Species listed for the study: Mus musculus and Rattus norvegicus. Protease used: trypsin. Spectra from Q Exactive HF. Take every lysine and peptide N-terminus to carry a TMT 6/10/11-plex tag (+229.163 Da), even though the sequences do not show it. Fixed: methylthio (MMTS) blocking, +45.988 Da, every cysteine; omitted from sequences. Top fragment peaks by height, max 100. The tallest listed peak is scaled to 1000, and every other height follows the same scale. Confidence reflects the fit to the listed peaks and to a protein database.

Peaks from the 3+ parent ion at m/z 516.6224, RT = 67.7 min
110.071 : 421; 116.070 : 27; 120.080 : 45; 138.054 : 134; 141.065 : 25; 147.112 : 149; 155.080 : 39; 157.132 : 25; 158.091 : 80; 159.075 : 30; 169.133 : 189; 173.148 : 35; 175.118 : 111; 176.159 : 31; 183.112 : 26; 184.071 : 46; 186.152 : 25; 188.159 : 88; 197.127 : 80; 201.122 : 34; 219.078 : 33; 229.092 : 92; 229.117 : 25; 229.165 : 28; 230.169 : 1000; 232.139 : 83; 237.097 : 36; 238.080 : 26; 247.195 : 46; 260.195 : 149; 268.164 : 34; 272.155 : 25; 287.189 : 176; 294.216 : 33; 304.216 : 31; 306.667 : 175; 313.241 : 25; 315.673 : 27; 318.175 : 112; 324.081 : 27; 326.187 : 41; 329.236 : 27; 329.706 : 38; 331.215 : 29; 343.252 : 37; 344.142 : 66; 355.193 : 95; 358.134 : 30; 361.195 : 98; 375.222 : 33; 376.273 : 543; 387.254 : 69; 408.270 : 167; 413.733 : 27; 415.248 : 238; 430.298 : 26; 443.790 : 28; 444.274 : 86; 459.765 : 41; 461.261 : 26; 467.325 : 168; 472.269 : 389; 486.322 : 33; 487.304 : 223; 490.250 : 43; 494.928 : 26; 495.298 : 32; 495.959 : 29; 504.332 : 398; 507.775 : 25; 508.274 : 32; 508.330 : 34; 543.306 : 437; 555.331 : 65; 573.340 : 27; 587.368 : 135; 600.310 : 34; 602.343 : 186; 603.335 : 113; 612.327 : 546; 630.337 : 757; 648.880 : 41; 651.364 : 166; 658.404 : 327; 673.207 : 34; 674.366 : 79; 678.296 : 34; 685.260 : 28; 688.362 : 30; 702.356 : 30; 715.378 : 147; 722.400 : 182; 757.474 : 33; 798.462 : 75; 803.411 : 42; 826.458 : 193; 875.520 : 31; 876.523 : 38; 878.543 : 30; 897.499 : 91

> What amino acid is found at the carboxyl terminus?
Residue: lysine (K).

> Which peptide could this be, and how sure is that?
- GQGASPVAM[+15.9949]QK (secure)

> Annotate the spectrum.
{"141.065": "int(AS-H2O)", "159.075": "int(AS)", "169.133": "int(PV-CO)", "197.127": "int(PV)", "219.078": "int(AM[+15.9949])", "230.169": "tag ion", "268.164": "int(PVA)", "287.189": "b1", "326.187": "y3++", "355.193": "int(ASPV)", "376.273": "y1", "387.254": "a2", "415.248": "b2", "444.274": "a3", "459.765": "y6++", "472.269": "b3", "486.322": "y2-H2O", "487.304": "y2-NH3", "504.332": "y2", "543.306": "b4", "587.368": "y3-CH4SO", "602.343": "a5", "612.327": "b5-H2O", "630.337": "b5", "651.364": "y3", "658.404": "y4-CH4SO", "722.400": "y4", "757.474": "y5-CH4SO", "798.462": "a7", "826.458": "b7", "897.499": "b8"}

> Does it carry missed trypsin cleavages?
Zero.

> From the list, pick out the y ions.
y1, y2, y3, y4 and y6.

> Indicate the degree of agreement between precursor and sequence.
The theoretical m/z is 516.6254, which gives an error of -5.8 ppm.

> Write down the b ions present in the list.
b1, b2, b3, b4, b5, b7 and b8.